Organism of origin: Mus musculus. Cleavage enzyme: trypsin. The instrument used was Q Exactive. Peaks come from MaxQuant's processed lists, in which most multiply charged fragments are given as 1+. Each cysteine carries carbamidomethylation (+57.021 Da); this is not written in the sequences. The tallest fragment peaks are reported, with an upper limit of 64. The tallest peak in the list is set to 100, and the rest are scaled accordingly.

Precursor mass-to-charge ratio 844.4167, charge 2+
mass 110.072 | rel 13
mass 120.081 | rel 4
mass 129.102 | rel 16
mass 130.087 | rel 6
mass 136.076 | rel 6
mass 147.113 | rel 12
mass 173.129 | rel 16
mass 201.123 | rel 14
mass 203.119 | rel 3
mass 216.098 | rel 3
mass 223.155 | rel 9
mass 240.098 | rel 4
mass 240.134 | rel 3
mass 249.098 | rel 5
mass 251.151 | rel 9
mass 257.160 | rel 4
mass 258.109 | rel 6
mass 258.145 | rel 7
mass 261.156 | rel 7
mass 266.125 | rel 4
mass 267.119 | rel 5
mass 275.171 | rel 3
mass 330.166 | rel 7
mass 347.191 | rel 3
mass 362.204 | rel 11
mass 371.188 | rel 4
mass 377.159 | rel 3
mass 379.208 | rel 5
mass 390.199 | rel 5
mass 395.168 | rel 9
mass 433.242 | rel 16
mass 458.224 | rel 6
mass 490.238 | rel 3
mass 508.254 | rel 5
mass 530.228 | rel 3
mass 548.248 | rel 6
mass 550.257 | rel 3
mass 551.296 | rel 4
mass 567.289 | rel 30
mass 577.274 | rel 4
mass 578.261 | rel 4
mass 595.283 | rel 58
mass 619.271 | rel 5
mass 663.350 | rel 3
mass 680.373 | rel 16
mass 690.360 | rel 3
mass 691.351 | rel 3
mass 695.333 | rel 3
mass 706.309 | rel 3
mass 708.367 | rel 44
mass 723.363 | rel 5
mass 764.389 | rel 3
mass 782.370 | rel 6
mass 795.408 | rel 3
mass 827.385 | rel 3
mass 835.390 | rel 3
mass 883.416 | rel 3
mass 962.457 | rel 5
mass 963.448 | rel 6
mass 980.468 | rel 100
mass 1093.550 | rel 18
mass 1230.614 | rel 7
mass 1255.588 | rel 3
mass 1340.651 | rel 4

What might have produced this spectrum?
#1 SLEQHIPTSFDASQK (confidence 99%)

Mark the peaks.
imm H: 110.07
imm F: 120.08
y1-H2O: 129.10
y1-NH3: 130.09
y1: 147.11
a2: 173.13
b2: 201.12
internal SQ: 216.10
internal HI-CO: 223.16
internal EQ-H2O: 240.10
internal HI: 251.15
y2-H2O: 257.16
internal EQ: 258.11
y2-NH3: 258.15
internal QH: 266.13
y2: 275.17
b3: 330.17
y3: 362.20
internal EQH-H2O: 377.16
internal QHI: 379.21
internal EQH: 395.17
y4: 433.24
b4: 458.22
internal LEQH: 508.25
a5: 567.29
b5-H2O: 577.27
b5-NH3: 578.26
b5: 595.28
internal PTSFDA: 619.27
a6: 680.37
b6-H2O: 690.36
y6: 695.33
b6: 708.37
y7: 782.37
y8: 883.42
y9-H2O: 962.46
y9-NH3: 963.45
y9: 980.47
y10: 1093.55
y11: 1230.61
b11: 1255.59
y12-H2O: 1340.65

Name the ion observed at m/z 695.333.
The ion y6 accounts for m/z 695.333: the last 6 residues (FDASQK), charge 1+.

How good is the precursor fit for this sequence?
With a calculated m/z of 844.4179, the error comes to -1.5 ppm.